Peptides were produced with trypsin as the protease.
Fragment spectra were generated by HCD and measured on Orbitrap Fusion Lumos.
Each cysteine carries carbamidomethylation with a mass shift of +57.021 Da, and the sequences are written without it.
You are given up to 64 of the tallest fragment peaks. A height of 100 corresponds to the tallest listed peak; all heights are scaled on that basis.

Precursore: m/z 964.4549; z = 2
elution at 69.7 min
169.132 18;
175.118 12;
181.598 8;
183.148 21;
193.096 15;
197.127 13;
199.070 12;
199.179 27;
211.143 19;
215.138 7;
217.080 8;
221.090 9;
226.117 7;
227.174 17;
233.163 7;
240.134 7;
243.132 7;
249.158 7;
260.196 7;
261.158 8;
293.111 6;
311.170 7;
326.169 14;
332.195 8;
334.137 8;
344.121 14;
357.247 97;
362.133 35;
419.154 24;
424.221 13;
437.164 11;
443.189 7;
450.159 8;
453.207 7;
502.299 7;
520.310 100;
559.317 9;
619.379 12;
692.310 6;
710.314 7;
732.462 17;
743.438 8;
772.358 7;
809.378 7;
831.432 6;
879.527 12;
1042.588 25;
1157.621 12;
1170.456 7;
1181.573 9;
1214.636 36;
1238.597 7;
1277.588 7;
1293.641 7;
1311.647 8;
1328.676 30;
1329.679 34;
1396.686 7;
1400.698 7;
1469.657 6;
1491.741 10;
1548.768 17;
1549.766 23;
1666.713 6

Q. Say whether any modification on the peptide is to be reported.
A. None.

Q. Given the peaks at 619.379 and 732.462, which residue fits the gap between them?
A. gap=113.083; residue=leucine or isoleucine (L/I); residue mass=113.084

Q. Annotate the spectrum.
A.
ion	m/z
y2	260.196
y3	357.247
y4	520.310
y5	619.379
y6	732.462
y7	879.527
y8	1042.588
y9	1157.621
y10	1214.636
y11	1328.676
y12	1491.741
y13	1548.768
b2	217.080
b4	437.164
y4-H2O	502.299
y11-NH3	1311.647
b2-H2O	199.070
b3-H2O	362.133
b4-H2O	419.154
internal-PI-CO	183.148
internal-YG-CO	193.096
internal-PI	211.143
internal-YG	221.090
internal-FL-CO	233.163
internal-FL	261.158
internal-YFL	424.221
internal-YNGD	450.159
y11+i	1329.679
y13+i	1549.766

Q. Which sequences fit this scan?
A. ESYGYNGDYFLVYPIK, confident, 99%

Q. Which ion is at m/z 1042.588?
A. The annotation at m/z 1042.588 is y8, which stands for the last 8 residues (YFLVYPIK), charge 1+.

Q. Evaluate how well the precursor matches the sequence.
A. theoretical_mz=964.4593; error=-4.5 ppm.

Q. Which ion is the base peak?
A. Identity of m/z 520.310: y4 - the last 4 residues (YPIK), charge 1+.